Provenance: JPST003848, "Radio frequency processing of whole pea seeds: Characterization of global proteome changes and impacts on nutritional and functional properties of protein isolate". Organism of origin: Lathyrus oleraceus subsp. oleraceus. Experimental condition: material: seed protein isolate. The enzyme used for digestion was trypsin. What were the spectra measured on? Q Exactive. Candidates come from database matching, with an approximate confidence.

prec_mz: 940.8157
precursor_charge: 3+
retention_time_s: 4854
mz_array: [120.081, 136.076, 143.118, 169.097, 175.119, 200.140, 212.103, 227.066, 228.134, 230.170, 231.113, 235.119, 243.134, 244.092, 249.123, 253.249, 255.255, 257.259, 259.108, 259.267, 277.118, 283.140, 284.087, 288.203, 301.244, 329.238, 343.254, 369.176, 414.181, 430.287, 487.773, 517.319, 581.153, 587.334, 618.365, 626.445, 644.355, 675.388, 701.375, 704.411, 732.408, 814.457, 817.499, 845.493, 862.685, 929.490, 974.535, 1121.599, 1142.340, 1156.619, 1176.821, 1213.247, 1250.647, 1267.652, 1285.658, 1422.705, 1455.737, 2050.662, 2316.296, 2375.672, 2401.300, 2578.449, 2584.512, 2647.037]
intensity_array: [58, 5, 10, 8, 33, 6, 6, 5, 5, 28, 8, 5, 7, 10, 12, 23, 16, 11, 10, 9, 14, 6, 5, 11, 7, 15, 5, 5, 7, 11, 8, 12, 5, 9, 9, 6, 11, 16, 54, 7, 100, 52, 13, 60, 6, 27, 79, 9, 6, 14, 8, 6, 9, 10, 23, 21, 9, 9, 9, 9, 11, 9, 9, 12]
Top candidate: (+229.16)-VTSTGGIEFEDGIENIDIGGPAMIR, probability 0.99
Modifications: a TMT 6/10/11-plex tag on the N-terminus
Elemental formula: C119[13C]4H199N30[15N]O42S
Calculated mass: 2819.4214 Da
Error: +1.4 ppm
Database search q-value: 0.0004
Marked peaks:
ion	m/z
y1	175.119
y2	288.203
y5	587.334
y6	644.355
y7	701.375
y8	814.457
y9	929.490
y11	1156.619
y12	1285.658
b1	329.238
b2	430.287
b3	517.319
b4	618.365
b5	675.388
b6	732.408
b7	845.493
b8	974.535
b9	1121.599
b10	1250.647
b12	1422.705
y12-H2O	1267.652
a1	301.244
a6	704.411
a7	817.499
internal-PA	169.097
internal-NI-CO	200.140
internal-GGP	212.103
internal-NI	228.134
internal-IE	243.134
internal-EN	244.092
internal-EF-CO	249.123
internal-EF-H2O	259.108
internal-EF	277.118
internal-GGPA	283.140
immonium F	120.081
tag ion	230.170